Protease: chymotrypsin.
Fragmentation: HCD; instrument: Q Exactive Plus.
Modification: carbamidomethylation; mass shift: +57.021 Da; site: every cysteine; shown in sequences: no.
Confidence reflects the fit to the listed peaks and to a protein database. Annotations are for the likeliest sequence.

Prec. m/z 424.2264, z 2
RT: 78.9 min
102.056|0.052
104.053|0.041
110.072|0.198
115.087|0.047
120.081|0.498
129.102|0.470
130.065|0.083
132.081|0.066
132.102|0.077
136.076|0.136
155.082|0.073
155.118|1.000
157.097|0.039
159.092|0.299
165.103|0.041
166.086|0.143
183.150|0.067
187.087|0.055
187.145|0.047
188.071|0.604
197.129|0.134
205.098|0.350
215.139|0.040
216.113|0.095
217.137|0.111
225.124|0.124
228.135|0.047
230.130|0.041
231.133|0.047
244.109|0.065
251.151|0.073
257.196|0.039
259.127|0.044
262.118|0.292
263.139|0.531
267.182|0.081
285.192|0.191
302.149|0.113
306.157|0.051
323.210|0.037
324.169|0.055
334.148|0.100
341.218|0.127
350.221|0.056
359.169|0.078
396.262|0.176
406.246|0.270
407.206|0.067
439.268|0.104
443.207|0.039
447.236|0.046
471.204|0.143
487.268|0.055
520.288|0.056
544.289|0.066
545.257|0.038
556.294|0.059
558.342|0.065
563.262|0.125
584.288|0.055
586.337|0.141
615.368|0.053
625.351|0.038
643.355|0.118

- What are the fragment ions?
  {"y1 +W": 205.098, "y2 +G": 262.118, "y5 +PGF": 563.262, "b3 +KGV": 285.192, "b5 +PG": 439.268, "b6 +F": 586.337, "b7 +G": 643.355, "y1-H2O": 187.087, "y2-H2O": 244.109, "b3-H2O": 267.182, "b7-H2O": 625.351, "a3": 257.196, "a6": 558.342, "int. PGF": 302.149, "int. PGFG": 359.169, "imm(F)": 120.081, "imm(W)": 159.092}

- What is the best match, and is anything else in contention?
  {"KGVPGFGW": 0.95}

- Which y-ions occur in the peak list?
  y1, y2 and y5.